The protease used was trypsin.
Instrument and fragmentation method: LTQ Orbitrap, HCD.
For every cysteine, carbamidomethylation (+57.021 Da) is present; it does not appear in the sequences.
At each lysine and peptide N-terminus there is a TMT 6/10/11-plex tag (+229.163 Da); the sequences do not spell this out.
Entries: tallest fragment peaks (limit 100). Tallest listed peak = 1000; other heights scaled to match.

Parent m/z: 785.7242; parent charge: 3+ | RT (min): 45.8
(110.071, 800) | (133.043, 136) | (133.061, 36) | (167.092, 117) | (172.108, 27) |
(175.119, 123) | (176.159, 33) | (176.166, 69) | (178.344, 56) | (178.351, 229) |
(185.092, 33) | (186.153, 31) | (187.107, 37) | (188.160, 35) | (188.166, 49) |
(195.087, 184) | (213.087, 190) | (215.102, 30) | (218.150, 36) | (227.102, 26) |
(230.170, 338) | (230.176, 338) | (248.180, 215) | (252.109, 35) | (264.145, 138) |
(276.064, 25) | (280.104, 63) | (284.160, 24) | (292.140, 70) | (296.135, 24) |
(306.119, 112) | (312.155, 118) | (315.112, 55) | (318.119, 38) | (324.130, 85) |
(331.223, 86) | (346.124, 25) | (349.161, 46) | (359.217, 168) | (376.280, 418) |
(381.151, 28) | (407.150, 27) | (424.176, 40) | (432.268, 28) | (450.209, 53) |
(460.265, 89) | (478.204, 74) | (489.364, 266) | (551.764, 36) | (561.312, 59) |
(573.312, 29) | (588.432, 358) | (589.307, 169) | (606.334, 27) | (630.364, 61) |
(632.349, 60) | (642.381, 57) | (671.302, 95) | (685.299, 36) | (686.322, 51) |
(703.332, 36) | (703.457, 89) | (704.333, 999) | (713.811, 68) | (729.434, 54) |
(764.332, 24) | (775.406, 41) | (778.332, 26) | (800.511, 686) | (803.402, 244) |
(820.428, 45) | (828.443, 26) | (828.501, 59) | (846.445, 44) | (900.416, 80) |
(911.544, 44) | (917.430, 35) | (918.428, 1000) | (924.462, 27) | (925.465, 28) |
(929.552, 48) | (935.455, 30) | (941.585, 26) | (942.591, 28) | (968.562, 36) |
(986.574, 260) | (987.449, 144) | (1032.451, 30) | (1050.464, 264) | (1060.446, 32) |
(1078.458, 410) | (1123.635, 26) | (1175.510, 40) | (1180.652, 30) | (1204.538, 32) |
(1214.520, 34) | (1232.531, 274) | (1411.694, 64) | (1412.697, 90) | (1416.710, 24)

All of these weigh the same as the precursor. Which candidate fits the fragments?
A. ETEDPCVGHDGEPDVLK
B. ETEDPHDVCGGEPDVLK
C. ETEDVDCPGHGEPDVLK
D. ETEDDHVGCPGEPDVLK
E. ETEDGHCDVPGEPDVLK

Final answer: C, ETEDVDCPGHGEPDVLK. b and y ions with a match: 14 for A, 14 for B, 21 for C, 14 for D and 14 for E.

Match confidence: 99%
Peak assignments: 918.428 is b6, 704.333 is b4, 110.071 is Imm-H, 800.511 is y5, 376.280 is y1, 1078.458 is b7, 588.432 is y3, 230.170 is cleaved tag, 1232.531 is b9, 489.364 is y2, 1050.464 is a7, 986.574 is y7, 803.402 is b5, 213.087 is int. PD, 195.087 is int. GH, 589.307 is b3, 359.217 is b1, 133.043 is Imm-C(cam), 312.155 is int. PDV, 167.092 is int. GH-CO, 306.119 is int. HGE-H2O, 460.265 is b2, 703.457 is y4, 331.223 is a1, 324.130 is int. HGE, 900.416 is b6-H2O, 478.204 is int. PGHGE, 292.140 is int. PGH, 713.811 is b11^2+, 561.312 is a3, 315.112 is int. CPG, 686.322 is b4-H2O, 929.552 is y6, 349.161 is int. PGHG, 911.544 is y6-H2O, 775.406 is a5, 1175.510 is b8, 187.107 is int. DV-CO, 685.299 is b10^2+, 968.562 is y7-H2O, 252.109 is int. GHG, 1214.520 is b9-H2O, 185.092 is int. PD-CO, 1060.446 is b7-H2O, 1204.538 is a9, 1180.652 is y9, 215.102 is int. DV, 381.151 is int. GHGE, 432.268 is a2, 778.332 is b12^2+, 227.102 is int. EP, 1123.635 is y8, 276.064 is int. DC, 346.124 is int. TED